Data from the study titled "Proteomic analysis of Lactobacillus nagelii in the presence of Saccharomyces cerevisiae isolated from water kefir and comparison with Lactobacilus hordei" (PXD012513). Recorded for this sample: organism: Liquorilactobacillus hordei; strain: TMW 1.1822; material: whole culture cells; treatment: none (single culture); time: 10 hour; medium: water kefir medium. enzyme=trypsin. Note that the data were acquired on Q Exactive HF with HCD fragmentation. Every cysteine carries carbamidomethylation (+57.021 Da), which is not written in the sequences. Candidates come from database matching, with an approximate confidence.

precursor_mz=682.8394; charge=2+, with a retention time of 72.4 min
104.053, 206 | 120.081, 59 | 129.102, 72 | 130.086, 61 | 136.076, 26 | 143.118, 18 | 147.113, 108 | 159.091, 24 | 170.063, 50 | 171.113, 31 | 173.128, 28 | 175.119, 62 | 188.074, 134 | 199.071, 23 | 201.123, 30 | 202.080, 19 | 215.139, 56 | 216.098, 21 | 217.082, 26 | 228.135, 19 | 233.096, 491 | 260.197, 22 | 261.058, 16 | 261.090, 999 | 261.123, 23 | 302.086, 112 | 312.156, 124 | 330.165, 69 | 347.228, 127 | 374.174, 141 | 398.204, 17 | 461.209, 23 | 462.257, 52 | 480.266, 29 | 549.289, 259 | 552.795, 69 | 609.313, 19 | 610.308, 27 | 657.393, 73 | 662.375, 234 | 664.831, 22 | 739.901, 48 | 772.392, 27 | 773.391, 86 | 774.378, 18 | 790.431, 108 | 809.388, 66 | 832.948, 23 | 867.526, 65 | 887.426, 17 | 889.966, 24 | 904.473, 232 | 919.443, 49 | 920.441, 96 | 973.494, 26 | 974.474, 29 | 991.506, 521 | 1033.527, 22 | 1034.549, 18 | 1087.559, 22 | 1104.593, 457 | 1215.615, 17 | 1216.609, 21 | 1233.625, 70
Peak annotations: immonium M = 104.053 | y1-18 = 129.102 | y1-17 = 130.086 | y1 = 147.113 | int LS-28 = 173.128 | int LS = 201.123 | a2 = 233.096 | y2 = 260.197 | b2 = 261.090 | int ELS-18 = 312.156 | int ELS = 330.165 | y3 = 347.228 | b3 = 374.174 | b4 = 461.209 | y4 = 462.257 | y5 = 549.289 | y10(2+) = 552.795 | y6 = 662.375 | y7 = 790.431 | y8 = 904.473 | y9-18 = 973.494 | y9-17 = 974.474 | y9 = 991.506 | y10-17 = 1087.559 | y10 = 1104.593 | y11-18 = 1215.615 | y11-17 = 1216.609 | y11 = 1233.625
ID: MELSNQLSDSLK
Reliability: 99%
Chemical formula: C56H97N15O22S
Calculated mass: 1363.6653 Da
Mass error: -0.8 ppm
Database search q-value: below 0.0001
From protein: LemA family protein (BSQ49_02515, A0A3Q8CSC3)
Observed mass: 1363.664 Da
Stretches of unproven order: none